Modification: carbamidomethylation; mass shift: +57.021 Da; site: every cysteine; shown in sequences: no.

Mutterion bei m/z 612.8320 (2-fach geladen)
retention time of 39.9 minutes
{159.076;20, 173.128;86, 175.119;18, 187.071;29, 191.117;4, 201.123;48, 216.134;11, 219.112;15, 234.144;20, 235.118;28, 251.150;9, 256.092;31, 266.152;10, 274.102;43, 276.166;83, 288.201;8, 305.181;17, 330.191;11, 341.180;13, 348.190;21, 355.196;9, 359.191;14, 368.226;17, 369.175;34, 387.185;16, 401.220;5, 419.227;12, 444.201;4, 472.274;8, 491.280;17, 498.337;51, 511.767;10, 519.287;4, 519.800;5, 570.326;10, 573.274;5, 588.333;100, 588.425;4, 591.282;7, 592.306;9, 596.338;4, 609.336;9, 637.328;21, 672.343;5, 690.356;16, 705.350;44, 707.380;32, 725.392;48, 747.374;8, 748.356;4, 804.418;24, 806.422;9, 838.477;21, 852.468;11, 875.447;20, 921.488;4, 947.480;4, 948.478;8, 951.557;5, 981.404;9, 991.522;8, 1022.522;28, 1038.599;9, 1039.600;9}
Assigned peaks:
234.144 y2
305.181 y3
491.280 y5
588.333 y6
725.392 y7
838.477 y8
951.557 y9
1038.599 y10
519.800 y10++
187.071 b2
274.102 b3
387.185 b4
637.328 b6
991.522 b10
216.134 y2-H2O
570.326 y6-H2O
707.380 y7-H2O
256.092 b3-H2O
369.175 b4-H2O
159.076 a2
359.191 a4
609.336 a6
173.128 int. SL-CO
201.123 int. SL
235.118 int. HP
251.150 int. IH
355.196 int. PSVA
1039.600 y10 M+1
Rank 1: GESLIHPSVASK
Certainty: 0.99
PTMs: none; Monoisotopic mass: 1223.6510 Da; Matched intensity: 58%; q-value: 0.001; Order not shown by the fragments: G1-E2, S8-V9, S11-K12

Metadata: The sample under study is from Nitrospira marina Nb-295. Sample details: strain: Nb-295; material: cells. Digestion: trypsin. What were the spectra measured on? Q Exactive.